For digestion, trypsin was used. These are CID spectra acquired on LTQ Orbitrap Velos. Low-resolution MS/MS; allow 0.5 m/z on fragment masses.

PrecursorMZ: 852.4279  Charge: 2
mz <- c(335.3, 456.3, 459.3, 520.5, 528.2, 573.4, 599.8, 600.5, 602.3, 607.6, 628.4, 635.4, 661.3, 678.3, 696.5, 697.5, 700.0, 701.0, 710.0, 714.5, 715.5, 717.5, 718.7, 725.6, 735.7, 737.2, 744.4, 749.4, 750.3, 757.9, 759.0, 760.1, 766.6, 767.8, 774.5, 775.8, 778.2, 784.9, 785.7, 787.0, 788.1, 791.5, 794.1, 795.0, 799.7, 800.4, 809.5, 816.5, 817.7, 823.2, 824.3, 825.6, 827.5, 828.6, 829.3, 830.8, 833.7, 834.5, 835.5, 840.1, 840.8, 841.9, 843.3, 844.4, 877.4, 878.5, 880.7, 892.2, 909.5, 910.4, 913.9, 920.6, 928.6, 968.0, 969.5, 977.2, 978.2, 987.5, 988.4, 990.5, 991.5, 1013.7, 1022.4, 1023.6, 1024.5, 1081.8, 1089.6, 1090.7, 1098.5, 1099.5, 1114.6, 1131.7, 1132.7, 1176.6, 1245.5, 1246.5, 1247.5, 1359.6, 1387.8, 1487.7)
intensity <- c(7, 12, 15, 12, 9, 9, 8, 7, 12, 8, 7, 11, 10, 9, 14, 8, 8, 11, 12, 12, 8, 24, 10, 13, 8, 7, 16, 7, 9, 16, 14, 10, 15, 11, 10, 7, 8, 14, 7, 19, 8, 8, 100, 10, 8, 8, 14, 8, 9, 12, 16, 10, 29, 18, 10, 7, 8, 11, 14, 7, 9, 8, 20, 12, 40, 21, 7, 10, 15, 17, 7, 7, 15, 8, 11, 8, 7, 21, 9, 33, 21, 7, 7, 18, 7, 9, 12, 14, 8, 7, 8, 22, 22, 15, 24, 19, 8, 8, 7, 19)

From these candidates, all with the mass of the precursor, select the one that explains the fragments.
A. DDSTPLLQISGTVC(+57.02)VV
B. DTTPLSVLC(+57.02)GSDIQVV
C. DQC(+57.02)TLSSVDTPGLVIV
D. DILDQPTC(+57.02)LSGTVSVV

B
How many b and y ions match? 2 for A, 14 for B, 0 for C and 3 for D.

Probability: 0.99
Peak assignments: 528.2 is b5, 573.4 is y5, 714.5 is b7, 717.5 is y7, 718.7 is y7 13C, 809.5 is b8-H2O, 827.5 is b8, 828.6 is b8 13C, 843.3 is parent-H2O 2+, 877.4 is y8, 878.5 is y8 13C, 969.5 is b9-H2O, 987.5 is b9, 988.4 is b9 13C, 990.5 is y9, 991.5 is y9 13C, 1089.6 is y10, 1131.7 is b11, 1176.6 is y11, 1359.6 is b13, 1487.7 is b14